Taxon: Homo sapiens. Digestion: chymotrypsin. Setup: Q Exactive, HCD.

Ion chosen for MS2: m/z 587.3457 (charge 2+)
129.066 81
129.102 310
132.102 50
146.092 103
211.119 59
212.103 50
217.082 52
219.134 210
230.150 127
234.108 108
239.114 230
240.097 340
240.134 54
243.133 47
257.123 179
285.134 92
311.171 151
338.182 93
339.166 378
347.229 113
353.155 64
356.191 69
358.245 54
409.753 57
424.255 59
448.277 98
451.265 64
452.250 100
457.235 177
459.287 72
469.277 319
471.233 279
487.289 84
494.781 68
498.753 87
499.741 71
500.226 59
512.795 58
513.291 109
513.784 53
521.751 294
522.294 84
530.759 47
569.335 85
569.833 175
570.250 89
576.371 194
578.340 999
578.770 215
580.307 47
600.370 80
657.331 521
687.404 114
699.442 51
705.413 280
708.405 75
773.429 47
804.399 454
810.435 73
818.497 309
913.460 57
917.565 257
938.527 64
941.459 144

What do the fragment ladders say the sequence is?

Given a precursor m/z of 587.3457 and a charge of 2+, the neutral mass equals 1172.677 Da.

y ladder as read from the C-terminus, with water plus a proton (19.018) as the base:
y1 132.102: +113.084 = L/I
y2 219.134: +87.032 = S
y3 347.229: +128.095 = K
y4 448.277: +101.048 = T
y5 576.371: +128.094 = K
y6 705.413: +129.042 = E
y7 818.497: +113.084 = L/I
y8 917.565: +99.068 = V
From the end of the y ladder to the whole peptide (MH+): 256.12 = possibly Q + Q

For the b series, read from the N-terminus and start from a proton (1.007):
b2 257.123: +256.116 = possibly Q + Q
b3 356.191: +99.068 = V
b4 469.277: +113.086 = L/I

Putting the steps together: {256.116}VLEKTKSL. This is not a full sequence. Read L as L or I.

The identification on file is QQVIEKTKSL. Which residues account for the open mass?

QQ weighs 256.117, for the gap of 256.116.
Calculated mass 1172.676 Da; observed 1172.677 Da.

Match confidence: high
Fragment ions:
y1 132.102
y2 219.134
int KT 230.150
b2-H2O 239.114
b2-NH3 240.097
int IE 243.133
b2 257.123
b3-H2O 338.182
b3-NH3 339.166
y3 347.229
b3 356.191
int KTK 358.245
y7++ 409.753
y4 448.277
b4-H2O 451.265
b4-NH3 452.250
y8++ 459.287
b4 469.277
int EKTK 487.289
b9-H2O++ 512.795
y5 576.371
prec-H2O++ 578.340
b5-H2O 580.307
y6-H2O 687.404
y6 705.413
b6-H2O 708.405
b7-NH3 810.435
y7 818.497
y8 917.565
b8-NH3 938.527